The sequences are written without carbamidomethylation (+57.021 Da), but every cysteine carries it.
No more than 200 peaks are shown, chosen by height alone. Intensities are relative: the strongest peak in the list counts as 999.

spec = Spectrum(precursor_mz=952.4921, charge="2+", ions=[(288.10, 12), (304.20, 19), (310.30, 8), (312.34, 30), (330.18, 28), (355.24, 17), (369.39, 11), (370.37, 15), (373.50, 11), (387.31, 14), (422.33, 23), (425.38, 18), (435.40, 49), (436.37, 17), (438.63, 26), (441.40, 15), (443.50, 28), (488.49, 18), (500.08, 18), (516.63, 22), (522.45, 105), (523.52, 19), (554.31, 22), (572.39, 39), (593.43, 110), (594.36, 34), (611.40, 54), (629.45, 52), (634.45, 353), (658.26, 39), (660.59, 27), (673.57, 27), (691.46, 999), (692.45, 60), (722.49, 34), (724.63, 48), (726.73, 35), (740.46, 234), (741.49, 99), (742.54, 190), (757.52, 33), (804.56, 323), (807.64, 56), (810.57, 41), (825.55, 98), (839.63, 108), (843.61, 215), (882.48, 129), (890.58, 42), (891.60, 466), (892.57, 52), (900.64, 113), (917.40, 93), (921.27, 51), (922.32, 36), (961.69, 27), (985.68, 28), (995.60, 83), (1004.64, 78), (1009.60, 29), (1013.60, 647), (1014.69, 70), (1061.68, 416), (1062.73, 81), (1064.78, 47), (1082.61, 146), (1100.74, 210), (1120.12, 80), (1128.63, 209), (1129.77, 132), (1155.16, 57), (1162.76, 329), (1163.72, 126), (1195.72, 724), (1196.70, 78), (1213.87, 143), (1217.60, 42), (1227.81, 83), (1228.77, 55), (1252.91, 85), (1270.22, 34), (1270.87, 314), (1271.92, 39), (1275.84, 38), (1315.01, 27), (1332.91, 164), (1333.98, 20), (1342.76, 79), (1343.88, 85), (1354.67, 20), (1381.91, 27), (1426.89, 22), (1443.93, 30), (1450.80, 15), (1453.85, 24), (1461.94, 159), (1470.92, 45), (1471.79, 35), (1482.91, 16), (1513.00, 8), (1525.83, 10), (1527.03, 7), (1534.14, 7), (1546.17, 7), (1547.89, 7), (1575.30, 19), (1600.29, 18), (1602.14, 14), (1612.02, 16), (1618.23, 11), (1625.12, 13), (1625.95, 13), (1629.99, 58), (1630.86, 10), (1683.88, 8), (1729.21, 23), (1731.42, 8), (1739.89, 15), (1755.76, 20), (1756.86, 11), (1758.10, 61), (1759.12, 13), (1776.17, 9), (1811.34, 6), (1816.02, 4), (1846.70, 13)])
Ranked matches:
#1 (ac)-TWIEGLTGLSIGPDFQK 0.85
#2 another sequence or form 0.15
Calculated monoisotopic mass: 1902.9727 Da
Error: -1.6 ppm
Explained intensity: 73%
Bond coverage: 14 of 16
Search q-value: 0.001
Species: Homo sapiens
Stretches of unproven order: T1-W2, P13-D14
Fragment ions:
691.46  y6
1195.72  b11-H2O
1013.60  b9
891.60  y8
1061.68  y10
634.45  y5
1162.76  y11
804.56  y7
1270.87  b12
843.61  b7
1100.74  b10
742.54  b6
1332.91  y13
1461.94  y14
1082.61  b10-H2O
1213.87  b11
882.48  b8-H2O
1163.72  y11+i
900.64  b8
522.45  y10-H2O²⁺
825.55  b7-H2O
1252.91  b12-H2O
995.60  b9-H2O
1062.73  y10+i
1004.64  y9
1196.70  b11-H2O+i
1014.69  b9+i
1758.10  b16
692.45  y6+i
1629.99  b15
611.40  b5-H2O
629.45  b5
892.57  y8+i
724.63  b6-H2O
572.39  b4
1271.92  b12+i
1275.84  y12
312.34  b2-H2O
1443.93  y14-H2O
985.68  a9
443.50  b3
330.18  b2
673.57  y6-H2O
422.33  y3
1333.98  y13+i
1482.91  b14
1759.12  b16+i
1630.86  b15+i

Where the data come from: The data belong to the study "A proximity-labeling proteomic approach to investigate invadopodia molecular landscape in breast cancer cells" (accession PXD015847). The sample was prepared from Homo sapiens. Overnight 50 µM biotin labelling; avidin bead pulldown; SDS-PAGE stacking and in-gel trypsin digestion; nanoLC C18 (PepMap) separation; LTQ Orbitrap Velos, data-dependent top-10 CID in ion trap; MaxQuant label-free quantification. Experimental condition: strain: MDA-MB-231; material: cells; extract: avidin pulldown of biotinylated proteins. The enzyme used for digestion was trypsin. Tandem mass spectra were obtained on LTQ Orbitrap Velos. Low-resolution MS/MS; allow 0.5 m/z on fragment masses.